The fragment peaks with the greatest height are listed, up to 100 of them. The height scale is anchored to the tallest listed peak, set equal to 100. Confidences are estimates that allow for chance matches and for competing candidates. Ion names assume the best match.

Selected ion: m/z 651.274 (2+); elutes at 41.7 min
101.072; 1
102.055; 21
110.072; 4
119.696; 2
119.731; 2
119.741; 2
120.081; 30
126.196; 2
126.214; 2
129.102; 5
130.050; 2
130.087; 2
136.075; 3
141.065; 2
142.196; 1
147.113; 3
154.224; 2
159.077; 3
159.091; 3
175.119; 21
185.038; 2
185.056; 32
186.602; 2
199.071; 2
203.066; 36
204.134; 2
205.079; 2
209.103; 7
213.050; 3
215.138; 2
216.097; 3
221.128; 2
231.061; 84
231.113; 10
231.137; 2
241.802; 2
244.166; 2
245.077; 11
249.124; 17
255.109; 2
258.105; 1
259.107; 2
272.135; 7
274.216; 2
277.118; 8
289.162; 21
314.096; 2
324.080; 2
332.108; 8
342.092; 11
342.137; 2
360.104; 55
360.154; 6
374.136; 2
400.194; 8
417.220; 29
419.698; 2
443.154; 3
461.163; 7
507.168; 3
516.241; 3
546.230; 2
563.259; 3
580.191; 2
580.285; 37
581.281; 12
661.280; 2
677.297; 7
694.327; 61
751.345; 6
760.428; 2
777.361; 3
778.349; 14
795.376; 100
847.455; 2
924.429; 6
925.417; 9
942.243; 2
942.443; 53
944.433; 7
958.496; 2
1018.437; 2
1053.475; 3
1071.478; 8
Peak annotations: 175.119 y1, 289.162 y2, 417.220 y3, 580.285 y4, 694.327 y5, 795.376 y6, 942.443 y7, 1071.478 y8, 231.061 b2, 360.104 b3, 507.168 b4, 272.135 y2-NH3, 400.194 y3-NH3, 563.259 y4-NH3, 677.297 y5-NH3, 777.361 y6-H2O, 778.349 y6-NH3, 924.429 y7-H2O, 925.417 y7-NH3, 1053.475 y8-H2O, 213.050 b2-H2O, 342.092 b3-H2O, 203.066 a2, 332.108 a3, 216.097 internal TN, 221.128 internal FT-CO, 231.113 internal FT-H2O, 245.077 internal DE, 249.124 internal FT, 259.107 internal EF-H2O, 277.118 internal EF, 101.072 imm. Q, 102.055 imm. E, 120.081 imm. F, 136.075 imm. Y
Assignment: DDEFTNYQNR
Probability: 99%
Calculated mass: 1300.5320 Da
Source protein: Cuticular protein 66D (Cpr66D, Q9VSN3)
Position in protein: 166-175
Precursor neutral mass: 1300.533 Da
Order not shown by the fragments: none

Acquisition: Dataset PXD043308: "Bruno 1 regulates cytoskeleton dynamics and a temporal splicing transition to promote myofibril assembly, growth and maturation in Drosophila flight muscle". Sample source (organism): Drosophila melanogaster. Experimental condition: material: flight muscle. The proteins had been digested by trypsin. Which instrument and fragmentation? Q Exactive HF and HCD.